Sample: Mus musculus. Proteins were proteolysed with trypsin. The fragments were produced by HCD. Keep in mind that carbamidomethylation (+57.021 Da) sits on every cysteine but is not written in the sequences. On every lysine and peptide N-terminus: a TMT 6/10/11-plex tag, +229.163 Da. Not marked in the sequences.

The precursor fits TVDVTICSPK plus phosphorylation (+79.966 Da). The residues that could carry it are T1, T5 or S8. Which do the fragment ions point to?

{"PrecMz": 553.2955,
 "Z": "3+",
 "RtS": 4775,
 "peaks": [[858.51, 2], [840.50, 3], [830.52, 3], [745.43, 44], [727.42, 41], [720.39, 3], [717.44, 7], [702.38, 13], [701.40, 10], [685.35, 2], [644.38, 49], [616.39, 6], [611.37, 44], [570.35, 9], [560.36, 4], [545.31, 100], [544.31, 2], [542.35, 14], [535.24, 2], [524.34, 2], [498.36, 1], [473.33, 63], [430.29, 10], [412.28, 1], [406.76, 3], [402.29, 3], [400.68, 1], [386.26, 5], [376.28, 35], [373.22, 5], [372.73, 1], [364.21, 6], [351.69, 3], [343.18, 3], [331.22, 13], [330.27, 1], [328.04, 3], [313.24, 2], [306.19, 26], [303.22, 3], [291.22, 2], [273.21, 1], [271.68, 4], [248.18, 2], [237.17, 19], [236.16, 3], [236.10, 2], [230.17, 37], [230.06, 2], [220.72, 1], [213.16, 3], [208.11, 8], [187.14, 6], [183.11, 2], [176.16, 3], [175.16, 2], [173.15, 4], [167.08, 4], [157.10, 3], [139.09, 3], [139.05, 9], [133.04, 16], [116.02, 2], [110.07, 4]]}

Fits S8, not T5: y_4^2 at 400.68, b_5 at 745.43 and b_6 at 858.51. b_3 at 545.31, b_4 at 644.38 and b_5 at 745.43 can be matched with the modification on S8, but not with it on T1. The modification is located at S8, i.e. TVDVTICS(ph)PK.

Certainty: very high
Fragment matches:
| m/z | ion |
|---|---|
| 545.31 | b_3 |
| 473.33 | y_2 |
| 644.38 | b_4 |
| 745.43 | b_5 |
| 727.42 | b_5-18 |
| 230.17 | whole tag |
| 376.28 | y_1 |
| 237.17 | y_2^2 |
| 133.04 | immonium C(cam) |
| 542.35 | y_3-98 |
| 331.22 | b_1 |
| 702.38 | y_4-98 |
| 430.29 | b_2 |
| 717.44 | a_5 |
| 616.39 | a_4 |
| 271.68 | y_3-98^2 |
| 351.69 | y_4-98^2 |
| 402.29 | a_2 |
| 303.22 | a_1 |
| 328.04 | int. CS(ph) |
| 840.50 | b_6-18 |
| 830.52 | a_6 |
| 858.51 | b_6 |
| 412.28 | b_2-18 |
| 400.68 | y_4^2 |